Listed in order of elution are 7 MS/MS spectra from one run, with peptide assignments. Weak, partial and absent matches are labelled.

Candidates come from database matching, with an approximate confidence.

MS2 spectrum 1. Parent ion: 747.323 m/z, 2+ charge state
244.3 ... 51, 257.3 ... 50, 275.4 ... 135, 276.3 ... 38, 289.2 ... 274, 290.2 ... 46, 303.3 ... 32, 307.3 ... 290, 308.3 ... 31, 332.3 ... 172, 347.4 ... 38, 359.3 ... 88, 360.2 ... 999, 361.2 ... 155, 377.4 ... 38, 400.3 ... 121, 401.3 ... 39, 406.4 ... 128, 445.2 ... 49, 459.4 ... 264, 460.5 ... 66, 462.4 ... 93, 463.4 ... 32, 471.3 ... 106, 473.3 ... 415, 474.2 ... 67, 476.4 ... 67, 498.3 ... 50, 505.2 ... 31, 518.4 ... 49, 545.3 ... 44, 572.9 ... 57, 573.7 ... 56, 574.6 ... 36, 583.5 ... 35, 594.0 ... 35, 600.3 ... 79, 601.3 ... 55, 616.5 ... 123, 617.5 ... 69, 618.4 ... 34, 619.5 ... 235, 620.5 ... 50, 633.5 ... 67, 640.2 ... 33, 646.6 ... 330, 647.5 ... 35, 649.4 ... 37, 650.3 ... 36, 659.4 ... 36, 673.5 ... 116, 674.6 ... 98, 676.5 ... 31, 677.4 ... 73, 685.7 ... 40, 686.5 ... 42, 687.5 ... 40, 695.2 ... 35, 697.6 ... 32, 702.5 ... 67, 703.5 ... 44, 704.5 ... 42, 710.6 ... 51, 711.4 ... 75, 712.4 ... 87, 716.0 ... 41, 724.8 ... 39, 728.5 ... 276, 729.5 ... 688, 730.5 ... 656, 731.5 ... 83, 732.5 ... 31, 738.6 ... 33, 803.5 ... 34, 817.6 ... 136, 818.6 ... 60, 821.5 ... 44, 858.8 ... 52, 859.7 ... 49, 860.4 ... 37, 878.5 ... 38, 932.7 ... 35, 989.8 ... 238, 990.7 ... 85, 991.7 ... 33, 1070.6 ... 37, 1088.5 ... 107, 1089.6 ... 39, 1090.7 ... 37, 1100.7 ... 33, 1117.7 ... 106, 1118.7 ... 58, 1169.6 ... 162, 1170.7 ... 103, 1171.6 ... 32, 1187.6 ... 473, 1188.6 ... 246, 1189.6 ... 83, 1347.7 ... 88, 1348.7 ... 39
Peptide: no peptide assigned

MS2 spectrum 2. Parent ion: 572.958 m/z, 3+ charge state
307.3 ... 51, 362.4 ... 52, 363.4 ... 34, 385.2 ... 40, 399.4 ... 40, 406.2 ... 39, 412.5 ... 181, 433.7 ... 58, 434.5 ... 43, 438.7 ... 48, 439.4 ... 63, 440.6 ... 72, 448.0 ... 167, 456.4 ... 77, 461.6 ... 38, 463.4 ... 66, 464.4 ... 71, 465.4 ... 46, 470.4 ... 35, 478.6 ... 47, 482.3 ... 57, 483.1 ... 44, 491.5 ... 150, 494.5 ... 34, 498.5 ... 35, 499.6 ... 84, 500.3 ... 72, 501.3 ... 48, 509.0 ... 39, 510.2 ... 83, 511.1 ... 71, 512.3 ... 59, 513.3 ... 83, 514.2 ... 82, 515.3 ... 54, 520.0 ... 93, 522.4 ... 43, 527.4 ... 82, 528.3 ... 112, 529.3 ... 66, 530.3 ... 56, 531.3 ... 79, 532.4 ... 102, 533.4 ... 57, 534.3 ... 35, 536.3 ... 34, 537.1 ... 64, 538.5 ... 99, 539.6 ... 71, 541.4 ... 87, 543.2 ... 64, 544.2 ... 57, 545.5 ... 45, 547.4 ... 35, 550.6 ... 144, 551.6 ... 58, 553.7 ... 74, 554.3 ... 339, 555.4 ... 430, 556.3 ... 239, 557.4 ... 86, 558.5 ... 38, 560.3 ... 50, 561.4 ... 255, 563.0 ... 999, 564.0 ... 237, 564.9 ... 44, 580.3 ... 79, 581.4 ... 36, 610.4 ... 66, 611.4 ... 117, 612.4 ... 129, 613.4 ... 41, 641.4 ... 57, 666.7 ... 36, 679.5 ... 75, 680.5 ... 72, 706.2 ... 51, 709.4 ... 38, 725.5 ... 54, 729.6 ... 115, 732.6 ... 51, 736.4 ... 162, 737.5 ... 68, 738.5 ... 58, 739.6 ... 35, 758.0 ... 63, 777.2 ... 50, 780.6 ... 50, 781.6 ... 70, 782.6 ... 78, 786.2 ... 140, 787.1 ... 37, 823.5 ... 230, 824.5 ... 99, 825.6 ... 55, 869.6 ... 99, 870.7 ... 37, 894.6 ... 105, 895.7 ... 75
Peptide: GKAGAAAGGPGVSGVC(+71.04)VC(+57.02)K
Conf.: high
PTMs: propionamide on C16 and carbamidomethylation on C18
Theoretical neutral mass: 1715.8447 Da
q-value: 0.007
Assigned peaks: 554.3 [y18^3] | 823.5 [y7] | 412.5 [y7^2] | 448.0 [b12^2] | 736.4 [y6] | 491.5 [b13^2] | 786.2 [b18^2] | 894.6 [b12] | 824.5 [y7 iso1] | 520.0 [b14^2] | 527.4 [b7] | 580.3 [y4] | 456.4 [b6] | 679.5 [y5] | 895.7 [b12 iso1] | 737.5 [y6 iso1] | 641.4 [b9] | 307.3 [y2] | 385.2 [b5] | 581.4 [y4 iso1]

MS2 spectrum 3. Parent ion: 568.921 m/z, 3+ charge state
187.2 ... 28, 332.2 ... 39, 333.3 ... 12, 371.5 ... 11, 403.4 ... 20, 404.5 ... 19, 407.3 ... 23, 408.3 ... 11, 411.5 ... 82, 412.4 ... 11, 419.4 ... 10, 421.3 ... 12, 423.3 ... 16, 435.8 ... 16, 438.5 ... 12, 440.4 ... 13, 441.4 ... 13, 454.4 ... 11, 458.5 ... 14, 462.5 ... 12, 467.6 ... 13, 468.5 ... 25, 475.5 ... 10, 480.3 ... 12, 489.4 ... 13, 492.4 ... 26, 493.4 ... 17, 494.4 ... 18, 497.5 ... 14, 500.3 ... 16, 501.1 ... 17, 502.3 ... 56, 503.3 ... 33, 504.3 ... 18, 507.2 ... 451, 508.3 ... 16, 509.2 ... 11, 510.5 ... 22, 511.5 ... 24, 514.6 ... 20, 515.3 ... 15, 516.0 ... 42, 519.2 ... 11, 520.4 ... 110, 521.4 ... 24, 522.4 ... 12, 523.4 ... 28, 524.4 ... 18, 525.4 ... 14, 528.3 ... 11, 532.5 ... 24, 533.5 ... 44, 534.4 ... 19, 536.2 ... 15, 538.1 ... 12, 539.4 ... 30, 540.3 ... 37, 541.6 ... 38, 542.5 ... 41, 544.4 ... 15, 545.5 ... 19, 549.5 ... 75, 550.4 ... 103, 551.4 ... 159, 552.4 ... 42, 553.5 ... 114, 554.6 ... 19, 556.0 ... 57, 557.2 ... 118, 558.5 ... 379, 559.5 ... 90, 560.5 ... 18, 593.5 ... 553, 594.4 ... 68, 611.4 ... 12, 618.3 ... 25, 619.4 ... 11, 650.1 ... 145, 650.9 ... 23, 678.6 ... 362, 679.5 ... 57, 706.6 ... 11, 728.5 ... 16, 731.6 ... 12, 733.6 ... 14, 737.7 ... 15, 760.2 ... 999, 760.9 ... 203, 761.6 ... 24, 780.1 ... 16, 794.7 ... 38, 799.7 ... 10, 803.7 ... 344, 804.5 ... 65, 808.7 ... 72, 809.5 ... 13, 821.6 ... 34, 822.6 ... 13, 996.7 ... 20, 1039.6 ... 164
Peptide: unidentified

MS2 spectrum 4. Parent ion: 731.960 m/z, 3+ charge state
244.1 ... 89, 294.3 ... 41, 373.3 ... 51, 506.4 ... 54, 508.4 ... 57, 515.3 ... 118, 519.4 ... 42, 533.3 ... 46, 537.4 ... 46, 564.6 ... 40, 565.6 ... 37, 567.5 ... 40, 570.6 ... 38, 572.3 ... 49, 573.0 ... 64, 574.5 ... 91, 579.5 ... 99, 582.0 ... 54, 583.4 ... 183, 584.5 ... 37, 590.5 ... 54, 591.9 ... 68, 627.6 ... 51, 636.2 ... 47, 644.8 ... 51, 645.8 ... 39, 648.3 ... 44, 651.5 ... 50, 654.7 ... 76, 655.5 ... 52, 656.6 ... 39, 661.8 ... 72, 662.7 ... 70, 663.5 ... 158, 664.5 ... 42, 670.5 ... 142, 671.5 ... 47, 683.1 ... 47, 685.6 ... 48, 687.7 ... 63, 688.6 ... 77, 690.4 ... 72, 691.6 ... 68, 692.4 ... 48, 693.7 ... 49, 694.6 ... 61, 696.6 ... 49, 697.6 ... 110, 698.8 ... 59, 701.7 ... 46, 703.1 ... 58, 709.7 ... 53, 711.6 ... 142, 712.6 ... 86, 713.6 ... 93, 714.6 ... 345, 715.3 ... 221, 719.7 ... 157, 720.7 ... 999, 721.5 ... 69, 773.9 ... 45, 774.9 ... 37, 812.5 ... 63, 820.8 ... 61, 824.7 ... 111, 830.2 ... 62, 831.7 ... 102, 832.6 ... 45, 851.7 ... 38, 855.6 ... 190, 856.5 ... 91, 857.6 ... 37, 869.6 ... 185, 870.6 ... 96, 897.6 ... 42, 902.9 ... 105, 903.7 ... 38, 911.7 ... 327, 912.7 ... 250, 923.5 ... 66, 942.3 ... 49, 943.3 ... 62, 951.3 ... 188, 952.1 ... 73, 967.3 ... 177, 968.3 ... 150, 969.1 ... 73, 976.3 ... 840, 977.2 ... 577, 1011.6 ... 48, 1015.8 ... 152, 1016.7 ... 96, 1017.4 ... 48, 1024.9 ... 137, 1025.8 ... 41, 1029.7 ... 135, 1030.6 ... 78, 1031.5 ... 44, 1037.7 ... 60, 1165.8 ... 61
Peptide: DQEC(+57.02)DKFNQC(+57.02)GTC(+71.04)NEFK
Conf.: high
PTMs: carbamidomethylation on C4, carbamidomethylation on C10 and propionamide on C13
Theoretical neutral mass: 2192.8561 Da
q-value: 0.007
Assigned peaks: 976.3 [y15^2] | 911.7 [y14^2] | 951.3 [b15^2] | 869.6 [y7] | 583.4 [b9^2] | 967.3 [y15-H2O^2] | 663.5 [b10^2] | 1015.8 [b16-H2O^2] | 711.6 [y5] | 1024.9 [b16^2] | 1029.7 [y8] | 515.3 [b4-H2O or y8^2] | 831.7 [y13^2] | 579.5 [y9^2] | 870.6 [y7 iso1] | 574.5 [b9-H2O^2] | 244.1 [b2] | 712.6 [y5 iso1] | 1030.6 [y8 iso1] | 923.5 [b7] | 812.5 [y6] | 1165.8 [b9] | 1037.7 [b8] | 373.3 [b3] | 537.4 [y4] | 533.3 [b4] | 648.3 [b5] | 294.3 [y2]

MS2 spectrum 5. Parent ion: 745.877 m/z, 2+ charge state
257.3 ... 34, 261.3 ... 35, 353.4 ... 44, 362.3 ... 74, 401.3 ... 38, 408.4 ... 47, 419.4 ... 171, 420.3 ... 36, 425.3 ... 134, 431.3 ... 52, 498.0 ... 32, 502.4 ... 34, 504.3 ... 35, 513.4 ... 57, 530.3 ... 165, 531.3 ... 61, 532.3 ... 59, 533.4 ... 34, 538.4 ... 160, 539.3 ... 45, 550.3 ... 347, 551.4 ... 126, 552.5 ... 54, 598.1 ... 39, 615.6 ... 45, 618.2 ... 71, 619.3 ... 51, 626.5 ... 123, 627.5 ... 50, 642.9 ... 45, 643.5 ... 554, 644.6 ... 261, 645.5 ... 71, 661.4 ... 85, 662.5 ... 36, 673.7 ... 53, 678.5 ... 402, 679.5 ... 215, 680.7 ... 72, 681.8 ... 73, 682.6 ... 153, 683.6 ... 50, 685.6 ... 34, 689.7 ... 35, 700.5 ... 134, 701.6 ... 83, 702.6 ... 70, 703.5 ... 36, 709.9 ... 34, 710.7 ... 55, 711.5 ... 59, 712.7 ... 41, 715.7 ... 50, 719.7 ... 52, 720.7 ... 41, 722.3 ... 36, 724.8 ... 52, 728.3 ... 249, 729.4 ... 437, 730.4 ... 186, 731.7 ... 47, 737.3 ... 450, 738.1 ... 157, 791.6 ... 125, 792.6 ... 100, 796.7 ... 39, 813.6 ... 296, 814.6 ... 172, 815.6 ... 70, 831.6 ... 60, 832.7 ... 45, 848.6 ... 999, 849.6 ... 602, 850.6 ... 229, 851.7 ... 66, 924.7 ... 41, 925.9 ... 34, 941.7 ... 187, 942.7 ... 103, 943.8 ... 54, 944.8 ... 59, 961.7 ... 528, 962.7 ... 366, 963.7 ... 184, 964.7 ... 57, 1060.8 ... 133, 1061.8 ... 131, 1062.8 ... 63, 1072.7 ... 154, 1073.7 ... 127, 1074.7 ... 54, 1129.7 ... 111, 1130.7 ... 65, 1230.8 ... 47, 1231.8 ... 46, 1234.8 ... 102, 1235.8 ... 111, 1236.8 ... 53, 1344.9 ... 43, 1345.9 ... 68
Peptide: AGQC(+71.04)VIGLQMGTNK
Conf.: high
PTMs: propionamide on C4
Theoretical neutral mass: 1489.7381 Da
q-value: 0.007
Assigned peaks: 848.6 [y8] | 849.6 [y8 iso1] | 643.5 [b6] | 961.7 [y9] | 737.3 [precursor-H2O^2] | 678.5 [y6] | 962.7 [y9 iso1] | 550.3 [y5] | 813.6 [b8] | 644.6 [b6 iso1] | 679.5 [y6 iso1] | 941.7 [b9] | 814.6 [b8 iso1] | 419.4 [y4] | 1072.7 [b10] | 700.5 [b7] | 1060.8 [y10] | 1073.7 [b10 iso1] | 551.4 [y5 iso1] | 791.6 [y7] | 626.5 [b6-NH3] | 1129.7 [b11] | 942.7 [b9 iso1] | 1234.8 [y11] | 661.4 [y6-NH3] | 362.3 [y3] | 1345.9 [y12-NH3] | 1130.7 [b11 iso1] | 831.6 [y8-NH3] | 513.4 [b5-NH3] | 431.3 [b4] | 627.5 [b6-NH3 iso1] | 1230.8 [b12] | 1231.8 [b12 iso1] | 924.7 [b9-NH3] | 796.7 [b8-NH3] | 401.3 [y4-H2O] | 420.3 [y4 iso1] | 662.5 [y6-NH3 iso1] | 261.3 [y2] | 502.4 [a5] | 257.3 [b3]

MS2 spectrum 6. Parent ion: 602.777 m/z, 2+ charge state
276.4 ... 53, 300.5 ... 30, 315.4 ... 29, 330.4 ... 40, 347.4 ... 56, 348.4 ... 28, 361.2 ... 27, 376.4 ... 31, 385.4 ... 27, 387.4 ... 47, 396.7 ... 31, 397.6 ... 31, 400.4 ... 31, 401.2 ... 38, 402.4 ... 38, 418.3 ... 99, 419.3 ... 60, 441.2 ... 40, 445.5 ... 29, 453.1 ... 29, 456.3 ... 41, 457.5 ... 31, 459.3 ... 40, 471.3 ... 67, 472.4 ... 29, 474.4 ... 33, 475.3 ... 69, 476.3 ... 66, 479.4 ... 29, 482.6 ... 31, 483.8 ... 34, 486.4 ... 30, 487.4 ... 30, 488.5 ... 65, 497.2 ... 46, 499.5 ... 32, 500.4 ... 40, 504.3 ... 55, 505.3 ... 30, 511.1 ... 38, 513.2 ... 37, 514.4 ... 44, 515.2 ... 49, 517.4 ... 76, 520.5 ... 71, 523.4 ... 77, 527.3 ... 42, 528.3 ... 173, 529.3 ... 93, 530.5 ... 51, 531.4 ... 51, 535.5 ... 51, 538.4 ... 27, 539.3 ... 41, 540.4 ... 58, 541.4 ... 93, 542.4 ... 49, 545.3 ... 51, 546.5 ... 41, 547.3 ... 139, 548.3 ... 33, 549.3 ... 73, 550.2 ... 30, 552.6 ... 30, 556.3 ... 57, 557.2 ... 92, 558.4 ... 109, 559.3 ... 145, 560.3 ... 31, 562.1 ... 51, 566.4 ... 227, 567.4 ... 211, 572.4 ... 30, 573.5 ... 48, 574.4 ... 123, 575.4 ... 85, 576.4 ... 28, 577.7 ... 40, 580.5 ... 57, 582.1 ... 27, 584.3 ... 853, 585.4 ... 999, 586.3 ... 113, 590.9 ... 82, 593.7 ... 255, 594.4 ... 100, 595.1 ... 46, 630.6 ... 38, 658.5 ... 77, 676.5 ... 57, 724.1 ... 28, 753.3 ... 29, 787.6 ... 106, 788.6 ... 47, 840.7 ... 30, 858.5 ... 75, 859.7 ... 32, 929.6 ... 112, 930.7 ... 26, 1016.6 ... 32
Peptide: VNWEEEAASGL
Conf.: moderate
Assigned peaks: 593.7 [precursor-H2O^2] | 547.3 [y6] | 929.6 [b8] | 787.6 [b6 or y8-H2O] | 418.3 [y5] | 858.5 [b7] | 676.5 [y7] | 347.4 [y4] | 276.4 [y3] | 548.3 [y6 iso1] | 1016.6 [b9] | 930.7 [b8 iso1]

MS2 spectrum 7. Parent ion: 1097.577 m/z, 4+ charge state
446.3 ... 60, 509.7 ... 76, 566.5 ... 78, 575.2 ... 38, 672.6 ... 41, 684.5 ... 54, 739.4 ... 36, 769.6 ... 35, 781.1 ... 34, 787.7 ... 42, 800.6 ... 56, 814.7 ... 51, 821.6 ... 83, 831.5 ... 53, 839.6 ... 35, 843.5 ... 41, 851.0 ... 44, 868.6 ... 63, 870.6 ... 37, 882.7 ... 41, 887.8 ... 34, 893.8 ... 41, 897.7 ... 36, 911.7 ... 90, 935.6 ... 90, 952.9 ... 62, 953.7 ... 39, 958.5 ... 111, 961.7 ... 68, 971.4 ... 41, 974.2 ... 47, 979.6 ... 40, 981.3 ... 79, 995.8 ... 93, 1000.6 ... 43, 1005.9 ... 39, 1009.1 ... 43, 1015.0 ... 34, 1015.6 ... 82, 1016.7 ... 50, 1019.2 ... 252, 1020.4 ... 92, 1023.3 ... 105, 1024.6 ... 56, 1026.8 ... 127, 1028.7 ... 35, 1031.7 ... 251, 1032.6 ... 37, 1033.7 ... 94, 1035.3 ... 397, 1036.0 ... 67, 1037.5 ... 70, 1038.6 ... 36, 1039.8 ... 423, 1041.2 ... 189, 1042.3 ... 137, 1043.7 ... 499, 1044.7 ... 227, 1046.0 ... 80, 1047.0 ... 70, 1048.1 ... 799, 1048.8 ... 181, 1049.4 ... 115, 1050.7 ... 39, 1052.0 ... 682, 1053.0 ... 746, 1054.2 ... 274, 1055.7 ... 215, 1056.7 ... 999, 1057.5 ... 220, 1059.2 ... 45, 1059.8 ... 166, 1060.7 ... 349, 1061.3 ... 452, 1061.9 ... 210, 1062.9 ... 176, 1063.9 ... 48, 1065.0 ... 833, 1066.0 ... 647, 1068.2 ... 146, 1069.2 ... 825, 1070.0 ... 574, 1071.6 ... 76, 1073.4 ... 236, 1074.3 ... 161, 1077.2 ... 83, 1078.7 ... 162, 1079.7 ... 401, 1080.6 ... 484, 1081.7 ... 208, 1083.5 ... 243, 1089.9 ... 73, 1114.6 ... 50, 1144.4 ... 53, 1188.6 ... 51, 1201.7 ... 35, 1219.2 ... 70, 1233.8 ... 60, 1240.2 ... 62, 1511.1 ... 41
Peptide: no peptide assigned

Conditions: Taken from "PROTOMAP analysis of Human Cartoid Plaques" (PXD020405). The sample was prepared from Homo sapiens. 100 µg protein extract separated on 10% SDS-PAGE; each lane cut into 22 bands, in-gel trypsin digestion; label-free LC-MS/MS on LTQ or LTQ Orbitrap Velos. Proteins were subjected to digestion with trypsin. Fragmentation technique: CID. Fragment masses are of low resolution, good to about 0.5 m/z.